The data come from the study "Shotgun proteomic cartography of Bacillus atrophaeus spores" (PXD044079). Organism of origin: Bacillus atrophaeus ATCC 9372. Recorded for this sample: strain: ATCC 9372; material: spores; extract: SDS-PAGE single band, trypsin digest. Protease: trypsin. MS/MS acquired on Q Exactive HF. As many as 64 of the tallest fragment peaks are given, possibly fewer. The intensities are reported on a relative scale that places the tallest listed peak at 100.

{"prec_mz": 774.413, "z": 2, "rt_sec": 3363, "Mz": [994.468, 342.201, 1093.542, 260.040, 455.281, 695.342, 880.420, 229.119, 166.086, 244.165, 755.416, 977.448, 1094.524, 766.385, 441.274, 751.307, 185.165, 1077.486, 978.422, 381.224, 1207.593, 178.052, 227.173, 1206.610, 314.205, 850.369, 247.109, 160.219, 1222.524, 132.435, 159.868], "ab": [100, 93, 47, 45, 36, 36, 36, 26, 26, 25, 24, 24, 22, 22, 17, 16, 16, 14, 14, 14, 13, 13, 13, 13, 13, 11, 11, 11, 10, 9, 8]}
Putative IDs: {"LDILVNNAGEQHPK": 0.99}
Modified residues: none; Elemental formula: C67H110N20O22; Calculated monoisotopic mass: 1546.8104 Da; Explained intensity: 64%; Bond coverage: 9 of 13; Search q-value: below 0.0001; From protein: Short chain dehydrogenase (BATR1942_20815, A0ABN3ZJG4); Organism: Bacillus atrophaeus; Precursor neutral mass: 1546.811 Da; Order taken from the database: L1-D2, G9-Q11, P13-K14
Assigned peaks: [(227.173, "int(IL)"), (229.119, "b2"), (244.165, "y2"), (314.205, "a3"), (342.201, "b3"), (381.224, "y3"), (455.281, "b4"), (695.342, "y6"), (766.385, "y7"), (880.420, "y8"), (977.448, "y9-NH3"), (994.468, "y9"), (1093.542, "y10"), (1206.610, "y11")]